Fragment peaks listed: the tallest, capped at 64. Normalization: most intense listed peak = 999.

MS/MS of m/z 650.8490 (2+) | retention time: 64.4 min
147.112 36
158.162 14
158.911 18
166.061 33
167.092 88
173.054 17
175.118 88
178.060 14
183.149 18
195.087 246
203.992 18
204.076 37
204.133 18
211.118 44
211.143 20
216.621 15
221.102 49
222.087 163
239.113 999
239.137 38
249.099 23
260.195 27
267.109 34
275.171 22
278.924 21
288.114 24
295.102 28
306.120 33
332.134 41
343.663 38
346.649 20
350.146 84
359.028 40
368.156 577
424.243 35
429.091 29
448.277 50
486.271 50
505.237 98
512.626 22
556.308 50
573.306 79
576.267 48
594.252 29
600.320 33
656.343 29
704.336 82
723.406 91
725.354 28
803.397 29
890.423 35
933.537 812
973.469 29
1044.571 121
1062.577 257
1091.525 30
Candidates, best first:
1. THEPLFQSTIK | 99%
Modified residues: none
Molecular formula: C59H93N15O18
Monoisotopic mass: 1299.6823 Da
Mass error: +0.9 ppm
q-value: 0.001
Precursor neutral mass: 1299.683 Da
Residues whose order the peaks leave open: P4-L5, S8-T9
Peak labels:
147.112,y1 +K
260.195,y2 +I
448.277,y4 +ST
723.406,y6 +FQ
933.537,y8 +PL
1062.577,y9 +E
600.320,y10^2 +H
239.113,b2 +TH
368.156,b3 +E
725.354,b6 +PLF
1044.571,y9-H2O
221.102,b2-H2O
350.146,b3-H2O
211.118,a2
183.149,internal-PL-CO
211.143,internal-PL
249.099,internal-HE-H2O
267.109,internal-HE
486.271,internal-PLFQ

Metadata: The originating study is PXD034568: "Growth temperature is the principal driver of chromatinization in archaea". Experimental condition: organism: Methanomassiliicoccus luminyensis; strain: DSM 25720; material: cells; extract: whole cell extract; time: 10 days growth. The protease here was trypsin. MS/MS on Q Exactive, fragmentation by HCD.